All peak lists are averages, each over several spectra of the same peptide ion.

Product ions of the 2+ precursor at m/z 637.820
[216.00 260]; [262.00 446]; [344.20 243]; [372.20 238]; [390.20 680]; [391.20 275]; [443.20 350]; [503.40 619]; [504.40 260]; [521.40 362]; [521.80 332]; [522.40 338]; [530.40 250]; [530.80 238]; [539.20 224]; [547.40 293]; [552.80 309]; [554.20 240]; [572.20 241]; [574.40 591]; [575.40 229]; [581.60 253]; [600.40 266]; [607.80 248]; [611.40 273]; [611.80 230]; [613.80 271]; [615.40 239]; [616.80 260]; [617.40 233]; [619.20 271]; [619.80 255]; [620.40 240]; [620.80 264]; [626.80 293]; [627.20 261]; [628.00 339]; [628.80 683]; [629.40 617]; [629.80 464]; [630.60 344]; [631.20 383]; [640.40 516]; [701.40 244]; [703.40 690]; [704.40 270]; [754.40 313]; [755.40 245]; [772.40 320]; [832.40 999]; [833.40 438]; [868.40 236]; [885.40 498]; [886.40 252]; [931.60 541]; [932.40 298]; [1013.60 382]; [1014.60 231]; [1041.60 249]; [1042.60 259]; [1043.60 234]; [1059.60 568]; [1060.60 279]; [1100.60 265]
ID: SQQVEEALQSR
Certainty: secure
Close rivals: none in contention
Order not shown by the fragments: S1-Q2
Explained peaks: 262.00: y2; 390.20: y3; 503.40: y4; 574.40: y5; 703.40: y6; 832.40: y7; 931.60: y8; 1059.60: y9; 530.40: y9 2+; 216.00: b2; 344.20: b3; 443.20: b4; 572.20: b5; 701.40: b6; 772.40: b7; 885.40: b8; 1013.60: b9; 1100.60: b10; 372.20: y3-H2O; 1041.60: y9-H2O; 1042.60: y9-NH3; 554.20: b5-H2O; 754.40: b7-H2O; 868.40: b8-NH3; 628.80: prec-H2O 2+; 504.40: y4 M+1; 575.40: y5 M+1; 704.40: y6 M+1; 833.40: y7 M+1; 886.40: b8 M+1; 932.40: y8 M+1; 1014.60: b9 M+1; 1060.60: y9 M+1

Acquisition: Sample species: Danio rerio. Dissociation method: CID. Expect fragment mass errors of up to 0.5 m/z.